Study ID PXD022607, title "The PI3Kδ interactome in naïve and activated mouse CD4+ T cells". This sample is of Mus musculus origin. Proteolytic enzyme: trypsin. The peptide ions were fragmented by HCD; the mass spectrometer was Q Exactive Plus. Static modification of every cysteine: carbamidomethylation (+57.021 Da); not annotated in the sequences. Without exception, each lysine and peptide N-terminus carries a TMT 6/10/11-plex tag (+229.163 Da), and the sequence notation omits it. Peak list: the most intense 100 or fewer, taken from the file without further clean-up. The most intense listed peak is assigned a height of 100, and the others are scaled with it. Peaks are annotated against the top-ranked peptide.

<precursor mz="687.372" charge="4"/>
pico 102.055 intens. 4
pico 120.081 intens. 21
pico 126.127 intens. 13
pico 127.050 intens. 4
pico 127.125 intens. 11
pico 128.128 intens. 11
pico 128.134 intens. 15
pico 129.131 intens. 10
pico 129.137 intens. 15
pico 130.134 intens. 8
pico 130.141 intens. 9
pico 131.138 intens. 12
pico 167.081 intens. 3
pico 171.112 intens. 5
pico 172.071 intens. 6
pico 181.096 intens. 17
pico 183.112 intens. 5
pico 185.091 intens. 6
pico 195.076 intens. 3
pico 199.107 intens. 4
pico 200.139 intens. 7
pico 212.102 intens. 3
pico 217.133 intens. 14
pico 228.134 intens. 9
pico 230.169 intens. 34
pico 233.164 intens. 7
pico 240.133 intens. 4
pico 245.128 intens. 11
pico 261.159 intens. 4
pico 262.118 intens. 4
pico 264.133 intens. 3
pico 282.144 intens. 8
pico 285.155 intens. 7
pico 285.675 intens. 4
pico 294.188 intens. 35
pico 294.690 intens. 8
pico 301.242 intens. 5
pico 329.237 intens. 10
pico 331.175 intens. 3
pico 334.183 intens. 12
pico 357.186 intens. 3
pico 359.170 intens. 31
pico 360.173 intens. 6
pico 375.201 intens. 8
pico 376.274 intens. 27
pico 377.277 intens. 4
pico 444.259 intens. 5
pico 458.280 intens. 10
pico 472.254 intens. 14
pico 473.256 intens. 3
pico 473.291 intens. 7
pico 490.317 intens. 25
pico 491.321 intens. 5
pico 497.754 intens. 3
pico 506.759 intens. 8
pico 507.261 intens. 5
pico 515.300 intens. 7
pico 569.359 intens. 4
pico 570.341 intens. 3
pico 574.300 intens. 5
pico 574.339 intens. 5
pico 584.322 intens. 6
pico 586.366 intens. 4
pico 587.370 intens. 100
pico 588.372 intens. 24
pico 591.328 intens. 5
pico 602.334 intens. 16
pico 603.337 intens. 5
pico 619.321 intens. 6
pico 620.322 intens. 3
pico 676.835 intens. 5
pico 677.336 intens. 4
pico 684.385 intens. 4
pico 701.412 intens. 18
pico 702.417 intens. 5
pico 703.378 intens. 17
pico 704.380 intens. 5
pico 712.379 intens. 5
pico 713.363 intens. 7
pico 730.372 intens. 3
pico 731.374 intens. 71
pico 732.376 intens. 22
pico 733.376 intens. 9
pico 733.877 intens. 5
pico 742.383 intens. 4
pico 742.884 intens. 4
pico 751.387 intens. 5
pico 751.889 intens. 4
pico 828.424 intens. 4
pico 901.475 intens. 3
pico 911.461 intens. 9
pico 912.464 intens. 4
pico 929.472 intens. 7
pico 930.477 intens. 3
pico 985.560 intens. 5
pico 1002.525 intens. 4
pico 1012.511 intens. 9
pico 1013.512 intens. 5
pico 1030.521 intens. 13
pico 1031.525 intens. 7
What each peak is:
* 376.27 = y1
* 490.32 = y2
* 587.37 = y3
* 294.19 = y3(2+)
* 701.41 = y4
* 985.56 = y7
* 329.24 = b1
* 458.28 = b2
* 515.30 = b3
* 602.33 = b4
* 731.37 = b5
* 828.42 = b6
* 929.47 = b7
* 1030.52 = b8
* 473.29 = y2-17
* 569.36 = y3-18
* 570.34 = y3-17
* 285.68 = y3-17(2+)
* 684.39 = y4-17
* 584.32 = b4-18
* 713.36 = b5-18
* 911.46 = b7-18
* 1012.51 = b8-18
* 301.24 = a1
* 574.34 = a4
* 703.38 = a5
* 901.48 = a7
* 1002.53 = a8
* 171.11 = internal-IG
* 172.07 = internal-GN
* 181.10 = internal-PT-18
* 199.11 = internal-PT
* 200.14 = internal-NL-28
* 212.10 = internal-NP
* 217.13 = internal-PF-28
* 228.13 = internal-NL
* 233.16 = internal-LF-28
* 245.13 = internal-PF
* 261.16 = internal-LF
* 262.12 = internal-FN
* 285.16 = internal-IGN
* 359.17 = internal-PFN
* 375.20 = internal-FNL
* 472.25 = internal-PFNL
* 619.32 = internal-PFNLF
* 102.06 = E immonium
* 120.08 = F immonium
* 230.17 = whole tag
* 126.13 = reporter ion
* 127.13 = reporter ion
* 128.13 = reporter ion
* 128.13 = reporter ion
* 129.13 = reporter ion
* 129.14 = reporter ion
* 130.13 = reporter ion
* 130.14 = reporter ion
* 131.14 = reporter ion
* 294.69 = y3(2+) isotope
* 360.17 = internal-PFN isotope
* 377.28 = y1 isotope
* 473.26 = internal-PFNL isotope
* 491.32 = y2 isotope
* 588.37 = y3 isotope
* 603.34 = b4 isotope
* 620.32 = internal-PFNLF isotope
* 702.42 = y4 isotope
* 704.38 = a5 isotope
* 732.38 = b5 isotope
* 733.38 = b5 2nd isotope
* 912.46 = b7-18 isotope
* 930.48 = b7 isotope
* 1013.51 = b8-18 isotope
* 1031.53 = b8 isotope
Leading candidate: VEGSEPTTPFNLFIGNLNPNK (confident, 99%)
Modifications: only the fixed ones
Elemental formula: C119[13C]8H198N28[15N]2O37
Calculated mass: 2745.4743 Da
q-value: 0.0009
Order taken from the database: P9-I14, G15-L17